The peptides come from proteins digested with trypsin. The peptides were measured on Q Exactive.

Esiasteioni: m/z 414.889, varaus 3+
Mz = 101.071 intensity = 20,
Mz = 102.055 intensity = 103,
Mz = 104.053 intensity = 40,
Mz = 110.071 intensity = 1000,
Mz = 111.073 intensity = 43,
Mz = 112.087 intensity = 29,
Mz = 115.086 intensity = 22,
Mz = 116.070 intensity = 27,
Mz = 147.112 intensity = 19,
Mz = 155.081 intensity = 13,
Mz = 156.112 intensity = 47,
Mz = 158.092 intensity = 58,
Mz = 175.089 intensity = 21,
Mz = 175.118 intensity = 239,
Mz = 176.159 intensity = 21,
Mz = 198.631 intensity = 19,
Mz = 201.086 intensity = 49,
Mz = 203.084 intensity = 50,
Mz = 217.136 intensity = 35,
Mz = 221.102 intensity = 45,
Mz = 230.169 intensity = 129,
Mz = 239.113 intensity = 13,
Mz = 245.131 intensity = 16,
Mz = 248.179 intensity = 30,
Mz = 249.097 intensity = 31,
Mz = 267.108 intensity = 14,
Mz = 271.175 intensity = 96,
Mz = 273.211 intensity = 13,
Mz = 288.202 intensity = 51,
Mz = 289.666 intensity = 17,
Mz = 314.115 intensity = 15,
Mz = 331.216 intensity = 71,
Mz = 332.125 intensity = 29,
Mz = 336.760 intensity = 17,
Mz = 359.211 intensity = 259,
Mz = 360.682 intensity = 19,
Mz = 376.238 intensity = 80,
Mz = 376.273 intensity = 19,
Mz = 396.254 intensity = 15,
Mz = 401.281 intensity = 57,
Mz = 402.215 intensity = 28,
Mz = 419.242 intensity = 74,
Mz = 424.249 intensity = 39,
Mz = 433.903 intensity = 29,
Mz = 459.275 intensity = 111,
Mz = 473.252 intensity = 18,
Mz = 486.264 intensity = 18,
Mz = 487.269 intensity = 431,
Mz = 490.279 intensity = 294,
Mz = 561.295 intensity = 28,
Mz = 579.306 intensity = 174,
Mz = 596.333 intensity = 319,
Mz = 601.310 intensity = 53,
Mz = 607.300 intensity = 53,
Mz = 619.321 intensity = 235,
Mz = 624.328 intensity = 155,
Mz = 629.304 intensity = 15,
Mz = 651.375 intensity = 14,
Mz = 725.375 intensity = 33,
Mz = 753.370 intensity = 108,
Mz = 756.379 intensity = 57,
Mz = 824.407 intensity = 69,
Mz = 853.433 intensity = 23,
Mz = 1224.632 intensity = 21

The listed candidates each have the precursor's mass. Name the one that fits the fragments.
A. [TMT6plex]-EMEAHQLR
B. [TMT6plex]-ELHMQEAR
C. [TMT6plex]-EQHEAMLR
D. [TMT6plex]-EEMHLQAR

[TMT6plex]-EQHEAMLR (C). Count the b and y ions that match: 3 for A, 2 for B, 11 for C and 2 for D.

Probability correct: 90%
Ion assignments: 110.071 [H immonium], 487.269 [b2], 596.333 [a3], 490.279 [y4], 359.211 [b1], 175.118 [y1], 619.321 [y5], 624.328 [b3], 230.169 [tag ion], 459.275 [a2], 753.370 [b4], 102.055 [E immonium], 271.175 [y2-NH3], 419.242 [y3], 331.216 [a1], 824.407 [b5], 158.092 [y1-NH3], 756.379 [y6], 601.310 [y5-H2O], 607.300 [b3-NH3], 288.202 [y2], 203.084 [int AM], 201.086 [int EA], 111.073 [H immonium isotope], 104.053 [M immonium], 217.136 [int ML-CO], 725.375 [a4], 249.097 [int HE-H2O], 112.087 [R-NH3 immonium], 332.125 [int EAM], 402.215 [y3-NH3], 175.089 [int AM-CO], 101.071 [Q immonium], 473.252 [y4-NH3], 245.131 [int ML], 314.115 [int EAM-H2O], 267.108 [int HE], 239.113 [int HE-CO]